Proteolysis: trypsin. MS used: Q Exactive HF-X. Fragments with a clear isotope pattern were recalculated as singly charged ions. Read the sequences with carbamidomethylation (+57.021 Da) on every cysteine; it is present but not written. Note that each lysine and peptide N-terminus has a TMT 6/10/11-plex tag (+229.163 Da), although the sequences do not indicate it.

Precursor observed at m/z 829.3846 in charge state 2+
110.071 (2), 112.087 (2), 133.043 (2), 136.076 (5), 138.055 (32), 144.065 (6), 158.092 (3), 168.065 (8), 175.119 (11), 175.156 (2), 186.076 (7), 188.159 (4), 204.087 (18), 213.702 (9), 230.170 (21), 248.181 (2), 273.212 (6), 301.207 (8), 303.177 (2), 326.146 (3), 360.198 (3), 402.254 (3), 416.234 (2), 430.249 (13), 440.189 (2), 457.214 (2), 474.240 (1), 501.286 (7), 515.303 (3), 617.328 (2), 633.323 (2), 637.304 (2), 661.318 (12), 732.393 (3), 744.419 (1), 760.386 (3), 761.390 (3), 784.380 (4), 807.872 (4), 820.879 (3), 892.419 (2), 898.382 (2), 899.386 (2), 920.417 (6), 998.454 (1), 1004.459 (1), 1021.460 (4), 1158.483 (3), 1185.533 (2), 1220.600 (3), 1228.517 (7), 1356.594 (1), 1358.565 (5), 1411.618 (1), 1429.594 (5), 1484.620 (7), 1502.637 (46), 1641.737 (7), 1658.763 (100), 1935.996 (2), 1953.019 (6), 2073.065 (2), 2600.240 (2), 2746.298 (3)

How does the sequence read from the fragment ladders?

Neutral mass 1656.755 Da (precursor m/z 829.3846, 2+).

y ladder (C-terminus first), start = water + proton (19.018):
y1 175.119: +156.101 = R
y2 303.177: +128.058 = Q
y3 360.198: +57.021 = G
y4 474.240: +114.042 = N
y5 637.304: +163.064 = Y
y7 898.382: +261.078 = a gap, perhaps C(+57.02) + T, or M(+15.99) + N
y(n) 1228.517: +330.135 = an open gap
Mass difference, last y ion to MH+: 429.24 = a gap, perhaps A + E, after taking off the terminal +229.16

Series: b; read from: N-terminus; start: a proton (1.007):
b1 301.207: +300.200 = A with the terminal +229.16
b2 430.249: +129.042 = E
b3 501.286: +71.037 = A
b4 661.318: +160.032 = C(+57.02)
b5 760.386: +99.068 = V
b6 920.417: +160.031 = C(+57.02)
b7 1021.460: +101.043 = T

Matched peptide: AEACVCTYNGQR. Calculated mass: 1656.755 Da.

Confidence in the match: 99%
Fragment matches:
- 112.087: imm. R-17
- 133.043: imm. C(cam)
- 136.076: imm. Y
- 158.092: y1-17
- 175.119: y1
- 230.170: intact tag
- 273.212: a1
- 301.207: b1
- 303.177: y2
- 360.198: y3
- 402.254: a2
- 430.249: b2
- 457.214: y4-17
- 474.240: y4
- 501.286: b3
- 633.323: a4
- 637.304: y5
- 661.318: b4
- 732.393: a5
- 760.386: b5
- 892.419: a6
- 898.382: y7
- 920.417: b6
- 1021.460: b7
- 1228.517: y10